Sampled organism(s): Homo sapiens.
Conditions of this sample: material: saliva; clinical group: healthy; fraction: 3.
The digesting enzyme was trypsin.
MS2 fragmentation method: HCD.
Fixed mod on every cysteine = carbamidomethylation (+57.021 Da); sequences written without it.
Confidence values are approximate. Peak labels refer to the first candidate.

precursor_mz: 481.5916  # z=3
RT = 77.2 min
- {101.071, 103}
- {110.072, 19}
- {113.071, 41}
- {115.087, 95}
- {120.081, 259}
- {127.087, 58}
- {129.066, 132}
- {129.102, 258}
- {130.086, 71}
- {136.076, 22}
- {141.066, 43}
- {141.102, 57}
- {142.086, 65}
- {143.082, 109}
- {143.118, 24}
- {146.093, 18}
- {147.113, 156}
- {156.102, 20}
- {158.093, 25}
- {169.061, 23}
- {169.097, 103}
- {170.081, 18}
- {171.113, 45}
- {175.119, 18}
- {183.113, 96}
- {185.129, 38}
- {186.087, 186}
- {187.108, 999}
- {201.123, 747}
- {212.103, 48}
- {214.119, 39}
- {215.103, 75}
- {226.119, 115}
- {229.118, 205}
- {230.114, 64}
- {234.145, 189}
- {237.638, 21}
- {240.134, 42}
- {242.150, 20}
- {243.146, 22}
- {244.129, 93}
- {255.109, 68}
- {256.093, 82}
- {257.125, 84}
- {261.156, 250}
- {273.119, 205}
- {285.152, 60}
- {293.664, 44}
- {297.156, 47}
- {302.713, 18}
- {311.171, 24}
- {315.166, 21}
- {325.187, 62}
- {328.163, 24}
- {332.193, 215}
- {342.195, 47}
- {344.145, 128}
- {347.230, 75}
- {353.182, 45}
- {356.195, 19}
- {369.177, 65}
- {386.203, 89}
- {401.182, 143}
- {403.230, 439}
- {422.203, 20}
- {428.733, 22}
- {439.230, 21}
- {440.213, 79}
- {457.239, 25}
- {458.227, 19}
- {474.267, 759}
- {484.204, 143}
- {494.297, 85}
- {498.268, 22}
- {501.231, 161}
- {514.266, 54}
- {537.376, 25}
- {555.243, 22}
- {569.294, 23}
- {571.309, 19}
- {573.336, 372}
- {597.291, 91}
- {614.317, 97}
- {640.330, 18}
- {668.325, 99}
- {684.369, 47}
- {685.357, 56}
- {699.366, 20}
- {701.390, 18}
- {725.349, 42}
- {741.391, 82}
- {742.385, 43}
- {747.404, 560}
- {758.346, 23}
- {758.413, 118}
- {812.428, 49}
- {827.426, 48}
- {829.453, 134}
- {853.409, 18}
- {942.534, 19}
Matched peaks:
- 101.071: imm. Q
- 115.087: internal AA-CO
- 129.066: internal AG
- 129.102: y1-H2O+
- 130.086: y1-NH3+
- 143.082: internal AA
- 143.118: internal VA-CO
- 147.113: y1+
- 158.093: internal GQ-CO
- 171.113: internal VA
- 185.129: internal IA
- 186.087: internal GQ
- 201.123: a2+
- 214.119: internal AAA
- 229.118: b2+
- 237.638: y5++
- 242.150: internal IAG
- 243.146: y2-H2O+
- 244.129: y2-NH3+
- 257.125: internal AGQ
- 261.156: y2+
- 273.119: internal DR(cit)
- 315.166: y3-NH3+
- 328.163: internal AAAN
- 332.193: y3+
- 344.145: b3+
- 356.195: internal AGQV
- 386.203: y4-NH3+
- 403.230: y4+
- 457.239: y5-NH3+
- 474.267: y5+
- 484.204: b4-NH3+
- 501.231: b4+
- 573.336: y6+
- 597.291: b5-NH3+
- 614.317: b5+
- 668.325: b6-NH3+
- 684.369: y7-NH3+
- 685.357: b6+
- 701.390: y7+
- 725.349: b7-NH3+
- 741.391: y8-NH3+
- 758.413: y8+
- 812.428: y9-NH3+
- 829.453: y9+
- 853.409: b8-NH3+
- 942.534: y10+
Best match: DLDR(cit)IAGQVAAANK [firm]
Mods: citrullination on R4
Calculated monoisotopic mass: 1441.7525 Da
Intensity explained: 59%
Bonds covered: 12 of 13
From protein: Small ribosomal subunit protein eS19 (RPS19, P39019)